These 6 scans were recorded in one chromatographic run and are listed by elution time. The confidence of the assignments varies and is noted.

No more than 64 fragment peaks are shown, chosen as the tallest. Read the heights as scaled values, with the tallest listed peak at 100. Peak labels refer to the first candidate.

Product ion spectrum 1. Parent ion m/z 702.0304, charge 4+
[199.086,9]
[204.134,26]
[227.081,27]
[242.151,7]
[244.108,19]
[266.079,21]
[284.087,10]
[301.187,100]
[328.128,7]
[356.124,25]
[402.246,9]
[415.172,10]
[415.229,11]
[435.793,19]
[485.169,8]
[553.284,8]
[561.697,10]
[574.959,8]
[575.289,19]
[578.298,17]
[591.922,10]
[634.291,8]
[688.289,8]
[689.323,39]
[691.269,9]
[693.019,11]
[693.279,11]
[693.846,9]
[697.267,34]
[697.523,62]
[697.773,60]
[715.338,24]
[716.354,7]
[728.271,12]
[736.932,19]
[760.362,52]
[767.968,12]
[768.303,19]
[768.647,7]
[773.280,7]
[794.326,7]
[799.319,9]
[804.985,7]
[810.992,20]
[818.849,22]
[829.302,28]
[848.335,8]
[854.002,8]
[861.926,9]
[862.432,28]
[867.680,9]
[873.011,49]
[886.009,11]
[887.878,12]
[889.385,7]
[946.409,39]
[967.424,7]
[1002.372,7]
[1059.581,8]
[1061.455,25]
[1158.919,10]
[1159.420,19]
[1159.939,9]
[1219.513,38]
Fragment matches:
- 204.134: y(2)
- 301.187: y(3)
- 415.229: y(4)
- 578.298: y(5)
- 688.289: y(11)++
- 818.849: y(14)++
- 591.922: y(15)+++
- 767.968: y(19)+++
- 810.992: y(20)+++
- 854.002: y(21)+++
- 873.011: y(22)+++
- 244.108: b(2)
- 697.267: prec-NH3++++
- 415.172: int HYN
- 697.523: prec-NH3++++ M+1
- 697.773: prec-NH3++++ M+2
- 768.303: y(19)+++ M+1
Leading candidate: WGEEC[+57.0215]AC[+57.0215]HHGGFFTC[+57.0215]HDHYNPGK via the M+2 peak (99%)

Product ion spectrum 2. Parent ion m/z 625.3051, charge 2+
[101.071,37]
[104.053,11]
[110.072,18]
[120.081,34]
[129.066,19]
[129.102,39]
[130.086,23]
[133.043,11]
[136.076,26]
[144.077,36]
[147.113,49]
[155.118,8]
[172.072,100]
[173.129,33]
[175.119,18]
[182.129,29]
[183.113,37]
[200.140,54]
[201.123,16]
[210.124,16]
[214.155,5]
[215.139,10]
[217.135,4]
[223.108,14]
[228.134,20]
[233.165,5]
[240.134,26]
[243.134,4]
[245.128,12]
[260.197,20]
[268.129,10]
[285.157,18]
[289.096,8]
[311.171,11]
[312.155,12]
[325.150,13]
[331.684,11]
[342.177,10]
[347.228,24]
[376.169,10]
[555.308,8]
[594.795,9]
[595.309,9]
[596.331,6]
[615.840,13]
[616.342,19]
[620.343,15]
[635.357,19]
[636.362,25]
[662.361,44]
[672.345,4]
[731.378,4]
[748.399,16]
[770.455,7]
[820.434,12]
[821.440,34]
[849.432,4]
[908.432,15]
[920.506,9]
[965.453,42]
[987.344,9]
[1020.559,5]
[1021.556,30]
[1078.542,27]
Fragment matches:
- 147.113: y(1)
- 260.197: y(2)
- 347.228: y(3)
- 620.343: y(5)
- 748.399: y(6)
- 908.432: y(7)
- 965.453: y(8)
- 1078.542: y(9)
- 172.072: b(1)
- 285.157: b(2)
- 342.177: b(3)
- 129.102: y(1)-H2O
- 130.086: y(1)-NH3
- 731.378: y(6)-NH3
- 268.129: b(2)-NH3
- 325.150: b(3)-NH3
- 144.077: a(1)
- 101.071: Q immonium
- 133.043: C(cam) immonium
Leading candidate: [+43.0058]-QLGC[+57.0215]QC[+57.0215]LSIK (85%) / anything else (15%)

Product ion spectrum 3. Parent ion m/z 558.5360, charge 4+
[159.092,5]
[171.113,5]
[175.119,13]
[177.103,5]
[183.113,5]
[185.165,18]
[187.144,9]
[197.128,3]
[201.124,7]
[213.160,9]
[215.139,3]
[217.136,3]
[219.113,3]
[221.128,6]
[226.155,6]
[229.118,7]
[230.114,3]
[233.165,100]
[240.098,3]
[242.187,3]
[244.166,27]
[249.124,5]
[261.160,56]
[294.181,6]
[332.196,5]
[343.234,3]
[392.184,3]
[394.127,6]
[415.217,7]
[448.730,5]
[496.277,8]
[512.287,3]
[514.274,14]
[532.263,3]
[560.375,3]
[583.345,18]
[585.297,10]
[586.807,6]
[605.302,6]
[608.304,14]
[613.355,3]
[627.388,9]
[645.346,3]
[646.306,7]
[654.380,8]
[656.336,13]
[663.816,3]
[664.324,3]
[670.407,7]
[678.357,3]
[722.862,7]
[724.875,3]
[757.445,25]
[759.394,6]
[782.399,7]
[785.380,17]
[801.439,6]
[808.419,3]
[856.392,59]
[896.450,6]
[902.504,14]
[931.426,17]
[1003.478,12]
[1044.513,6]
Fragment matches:
- 175.119: y(1)
- 532.263: y(4)
- 646.306: y(5)
- 759.394: y(6)
- 896.450: y(7)
- 448.730: y(7)++
- 608.304: y(10)++
- 722.862: y(12)++
- 230.114: b(3)
- 663.816: y(11)-NH3++
- 664.324: y(11)-NH3++ M+1
Leading candidate: SAAC[+57.0215]LLGITQYGVHLNGYHR via the M+1 peak (90%)

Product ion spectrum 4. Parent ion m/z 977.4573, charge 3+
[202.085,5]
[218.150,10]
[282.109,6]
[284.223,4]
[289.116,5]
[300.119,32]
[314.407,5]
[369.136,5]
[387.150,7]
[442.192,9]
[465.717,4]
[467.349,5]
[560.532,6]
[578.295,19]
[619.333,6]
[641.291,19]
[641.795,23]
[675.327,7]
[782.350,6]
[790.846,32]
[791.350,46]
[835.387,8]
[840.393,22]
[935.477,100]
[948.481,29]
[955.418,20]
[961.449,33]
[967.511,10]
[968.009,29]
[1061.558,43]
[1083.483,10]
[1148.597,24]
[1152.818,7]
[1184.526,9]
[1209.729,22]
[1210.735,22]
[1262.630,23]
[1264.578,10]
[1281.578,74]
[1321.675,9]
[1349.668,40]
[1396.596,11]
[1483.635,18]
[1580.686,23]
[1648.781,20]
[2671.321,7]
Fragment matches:
- 218.150: y(2)
- 578.295: y(5)
- 840.393: y(7)
- 955.418: y(8)
- 1083.483: y(9)
- 1184.526: y(10)
- 1281.578: y(11)
- 641.291: y(11)++
- 1396.596: y(12)
- 1483.635: y(13)
- 1580.686: y(14)
- 790.846: y(14)++
- 835.387: b(7)
- 948.481: b(8)
- 1061.558: b(9)
- 1148.597: b(10)
- 1262.630: b(11)
- 1349.668: b(12)
- 1648.781: b(15)
- 1321.675: a(12)
- 282.109: int PSD-H2O
- 289.116: int SNS
- 300.119: int PSD
- 387.150: int SPSD
- 442.192: int DPTQ
- 641.795: y(11)++ M+1
- 791.350: y(14)++ M+1
Leading candidate: YADLRDTILSNSPSDPTQDFDTQMAK via the M+1 peak (99%)

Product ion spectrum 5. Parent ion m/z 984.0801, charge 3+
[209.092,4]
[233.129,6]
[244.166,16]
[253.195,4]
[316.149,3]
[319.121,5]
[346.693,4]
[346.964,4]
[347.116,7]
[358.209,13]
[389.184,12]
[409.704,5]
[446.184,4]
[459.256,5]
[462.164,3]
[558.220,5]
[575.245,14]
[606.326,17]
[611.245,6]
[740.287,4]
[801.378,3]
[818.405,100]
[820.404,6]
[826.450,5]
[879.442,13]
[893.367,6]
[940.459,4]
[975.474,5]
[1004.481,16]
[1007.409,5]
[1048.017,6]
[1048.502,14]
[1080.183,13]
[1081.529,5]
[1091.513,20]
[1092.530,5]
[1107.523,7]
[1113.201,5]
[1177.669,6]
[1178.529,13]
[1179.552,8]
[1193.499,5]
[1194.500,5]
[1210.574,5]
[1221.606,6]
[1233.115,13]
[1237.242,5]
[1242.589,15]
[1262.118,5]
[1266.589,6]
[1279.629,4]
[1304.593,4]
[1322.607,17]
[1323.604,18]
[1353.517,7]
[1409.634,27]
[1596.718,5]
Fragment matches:
- 244.166: y(2)
- 358.209: y(3)
- 459.256: y(4)
- 606.326: y(5)
- 818.405: y(7)
- 409.704: y(7)++
- 1004.481: y(8)
- 1091.513: y(9)
- 1322.607: y(12)
- 1409.634: y(13)
- 893.367: b(8)
- 1007.409: b(9)
- 1193.499: b(10)
- 1353.517: b(11)
- 801.378: y(7)-NH3
- 1304.593: y(12)-H2O
- 319.121: int WC[+57.0215]-CO
- 347.116: int WC[+57.0215]
- 575.245: int PDFTN
- 1194.500: b(10) M+1
- 1323.604: y(12) M+1
Leading candidate: NKDGGEYENWC[+57.0215]WSGSSSWPDFTNPK via the M+2 peak (99%)

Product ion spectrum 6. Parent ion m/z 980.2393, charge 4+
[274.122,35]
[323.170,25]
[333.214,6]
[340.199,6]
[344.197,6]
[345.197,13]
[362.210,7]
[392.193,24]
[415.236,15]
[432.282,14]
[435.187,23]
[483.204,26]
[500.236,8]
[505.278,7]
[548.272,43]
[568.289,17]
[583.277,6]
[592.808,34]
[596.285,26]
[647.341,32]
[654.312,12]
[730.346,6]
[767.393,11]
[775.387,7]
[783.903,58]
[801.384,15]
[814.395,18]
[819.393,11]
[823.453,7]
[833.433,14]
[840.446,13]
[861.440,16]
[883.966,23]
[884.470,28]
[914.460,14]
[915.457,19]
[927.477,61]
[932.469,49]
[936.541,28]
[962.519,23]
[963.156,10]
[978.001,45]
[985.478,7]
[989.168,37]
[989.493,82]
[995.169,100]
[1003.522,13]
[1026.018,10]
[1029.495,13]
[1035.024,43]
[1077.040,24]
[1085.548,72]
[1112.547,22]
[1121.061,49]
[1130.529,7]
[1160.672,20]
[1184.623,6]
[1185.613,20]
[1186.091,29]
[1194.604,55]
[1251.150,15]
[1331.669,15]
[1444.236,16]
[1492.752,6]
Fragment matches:
- 1184.623: y(10)
- 592.808: y(10)++
- 783.903: y(14)++
- 840.446: y(15)++
- 883.966: y(16)++
- 927.477: y(17)++
- 978.001: y(18)++
- 1035.024: y(19)++
- 1085.548: y(20)++
- 1121.061: y(21)++
- 1194.604: y(22)++
- 1251.150: y(23)++
- 995.169: y(27)+++
- 362.210: b(3)
- 861.440: b(8)
- 932.469: b(9)
- 775.387: y(14)-NH3++
- 1026.018: y(19)-H2O++
- 1077.040: y(20)-NH3++
- 1112.547: y(21)-NH3++
- 1185.613: y(22)-H2O++
- 1186.091: y(22)-NH3++
- 344.197: b(3)-H2O
- 415.236: b(4)-H2O
- 914.460: b(9)-H2O
- 274.122: int C[+57.0215]I
- 323.170: int PPQ
- 483.204: int PPQC[+57.0215]
- 596.285: int PPQC[+57.0215]I
- 884.470: y(16)++ M+1
- 915.457: b(9)-H2O M+1
Leading candidate: LFTALDEAAPPQC[+57.0215]IFATNTSSIPVADISSVTNRHDR via the M+3 peak (80%) / LFTALDEAAPPQ[+0.9840]C[+57.0215]IFATNTSSIPVADISSVTNRHDR via the M+2 peak (10%)
The extra dalton could be deamidation or an isotope peak.

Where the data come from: The biological material was derived from Nematostella vectensis. Enzymatic digestion was performed using trypsin. Acquisition: HCD on Q Exactive.